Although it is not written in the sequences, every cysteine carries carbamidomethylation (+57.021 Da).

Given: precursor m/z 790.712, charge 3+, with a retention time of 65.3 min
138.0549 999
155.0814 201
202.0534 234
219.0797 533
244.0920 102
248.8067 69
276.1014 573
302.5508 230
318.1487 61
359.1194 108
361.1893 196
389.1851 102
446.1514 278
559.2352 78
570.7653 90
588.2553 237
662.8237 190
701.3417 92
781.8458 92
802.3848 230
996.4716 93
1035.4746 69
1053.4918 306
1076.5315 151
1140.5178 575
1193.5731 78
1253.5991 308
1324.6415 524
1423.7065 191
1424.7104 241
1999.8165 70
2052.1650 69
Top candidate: AM(+15.99)GLSDQDIVALSGGHTLGSCHK (high)
PTMs: oxidation on M2
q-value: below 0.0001
Protein match: L-ascorbate peroxidase (KK1_022085, A0A151TN35)
Organism: Cajanus cajan
Measured neutral mass: 2369.114 Da
Residues whose order the peaks leave open: A1-M2, S5-I9, G15-H16, G19-K23
Peak labels: 1140.5178 (y11), 276.1014 (b3), 219.0797 (b2), 1324.6415 (y13), 1253.5991 (y12), 1053.4918 (y10), 446.1514 (int(SDQD)), 1424.7104 (y14 isotope), 588.2553 (y5), 802.3848 (y7), 155.0814 (b2-CH4SO), 361.1893 (a4), 1423.7065 (y14), 662.8237 (y13²⁺), 1076.5315 (y21²⁺), 359.1194 (int(DQD)), 244.0920 (int(DQ)), 389.1851 (b4), 996.4716 (y9), 701.3417 (y6), 570.7653 (y11²⁺), 1035.4746 (y10-H2O), 318.1487 (int(M(+15.99)GL))

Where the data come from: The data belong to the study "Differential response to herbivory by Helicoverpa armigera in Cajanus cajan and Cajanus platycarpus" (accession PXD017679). Source species: Cajanus cajan. Proteins were digested with trypsin. What were the spectra measured on? Q Exactive HF.